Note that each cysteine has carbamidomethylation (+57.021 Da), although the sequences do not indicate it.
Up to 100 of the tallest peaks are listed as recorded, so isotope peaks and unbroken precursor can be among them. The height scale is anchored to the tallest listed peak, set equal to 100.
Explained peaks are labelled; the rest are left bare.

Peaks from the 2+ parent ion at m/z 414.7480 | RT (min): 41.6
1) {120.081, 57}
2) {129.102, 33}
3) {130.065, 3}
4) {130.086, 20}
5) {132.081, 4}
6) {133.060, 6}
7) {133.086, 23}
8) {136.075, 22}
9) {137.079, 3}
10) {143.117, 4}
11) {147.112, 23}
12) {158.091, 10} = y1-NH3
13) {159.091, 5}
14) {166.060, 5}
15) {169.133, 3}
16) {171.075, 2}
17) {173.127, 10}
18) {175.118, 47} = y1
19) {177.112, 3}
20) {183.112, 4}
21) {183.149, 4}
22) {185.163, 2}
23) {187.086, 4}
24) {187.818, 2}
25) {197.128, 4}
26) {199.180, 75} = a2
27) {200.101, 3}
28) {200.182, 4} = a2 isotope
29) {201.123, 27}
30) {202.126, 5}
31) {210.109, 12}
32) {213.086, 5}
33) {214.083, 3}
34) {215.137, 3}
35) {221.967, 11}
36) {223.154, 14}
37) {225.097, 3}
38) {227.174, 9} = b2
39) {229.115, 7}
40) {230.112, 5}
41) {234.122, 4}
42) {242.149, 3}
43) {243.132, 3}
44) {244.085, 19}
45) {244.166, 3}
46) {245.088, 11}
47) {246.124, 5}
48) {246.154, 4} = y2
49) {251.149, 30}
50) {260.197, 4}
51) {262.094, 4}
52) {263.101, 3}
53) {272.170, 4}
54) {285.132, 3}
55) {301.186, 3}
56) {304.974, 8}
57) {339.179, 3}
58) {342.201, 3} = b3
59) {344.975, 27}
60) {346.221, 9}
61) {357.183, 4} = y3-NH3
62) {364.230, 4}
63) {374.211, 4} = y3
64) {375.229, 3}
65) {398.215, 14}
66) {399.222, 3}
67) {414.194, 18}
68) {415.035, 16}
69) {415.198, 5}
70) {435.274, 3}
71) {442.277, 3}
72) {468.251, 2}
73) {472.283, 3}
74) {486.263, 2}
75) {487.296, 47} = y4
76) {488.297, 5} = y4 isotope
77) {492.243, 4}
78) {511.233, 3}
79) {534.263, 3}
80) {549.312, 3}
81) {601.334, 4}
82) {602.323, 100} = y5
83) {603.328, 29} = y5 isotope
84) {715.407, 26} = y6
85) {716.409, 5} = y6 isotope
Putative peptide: LLDLQAR
Estimated probability: 0.99
Close rivals: -
Mods: none | Precursor mass error: -6.1 ppm | Intensity explained: 39% | Bond coverage: 6 of 6 | From protein: Nesprin-3 (Syne3, Q4FZC9) | Protein positions: 563-569 | Taxon: Mus musculus | Precursor neutral mass: 827.481 Da

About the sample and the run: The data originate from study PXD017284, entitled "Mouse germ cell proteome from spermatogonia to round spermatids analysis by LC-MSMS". Sample source (organism): Mus musculus. Experimental condition: material: male germ cells; fraction: fraction 3. Digest: trypsin. Acquisition details: instrument Q Exactive HF, fragmentation HCD.